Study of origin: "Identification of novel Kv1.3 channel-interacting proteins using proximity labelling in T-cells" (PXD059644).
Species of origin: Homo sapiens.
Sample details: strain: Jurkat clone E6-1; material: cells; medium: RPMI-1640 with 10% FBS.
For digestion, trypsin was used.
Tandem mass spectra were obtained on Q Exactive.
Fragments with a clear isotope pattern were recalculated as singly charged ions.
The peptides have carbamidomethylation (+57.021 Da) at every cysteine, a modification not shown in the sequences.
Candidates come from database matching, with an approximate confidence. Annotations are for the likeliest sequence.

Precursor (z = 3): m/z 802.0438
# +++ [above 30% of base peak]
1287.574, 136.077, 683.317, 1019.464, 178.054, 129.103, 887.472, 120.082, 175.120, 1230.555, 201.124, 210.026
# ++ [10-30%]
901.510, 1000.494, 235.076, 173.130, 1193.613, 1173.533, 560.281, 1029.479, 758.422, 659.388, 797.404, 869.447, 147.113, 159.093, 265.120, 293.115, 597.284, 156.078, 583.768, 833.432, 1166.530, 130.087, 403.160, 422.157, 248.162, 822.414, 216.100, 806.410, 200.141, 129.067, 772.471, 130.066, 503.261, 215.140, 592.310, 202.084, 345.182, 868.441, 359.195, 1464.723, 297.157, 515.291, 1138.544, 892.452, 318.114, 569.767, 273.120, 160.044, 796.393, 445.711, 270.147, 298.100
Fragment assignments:
  120.082 immonium F
  129.103 y1-H2O
  130.087 y1-NH3
  136.077 immonium Y
  147.113 y1
  248.162 y2
  359.195 y3-NH3
  445.711 b7 2+
  583.768 b9 2+
  1019.464 b8
  1138.544 y18-NH3 2+
  1166.530 b9
Putative IDs: {"[Gln->pyro-Glu]-QLQHDREEFYNQSQELQTK": "probable"}
Elemental formula: C103H154N30O37; Calculated mass: 2403.1091 Da; Intensity explained: 24%; Bonds covered: 5 of 18; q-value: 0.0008; Protein: Hamartin (TSC1, Q92574); Location: 781-799; Order not shown by the fragments: Q1-E7, Y10-Q17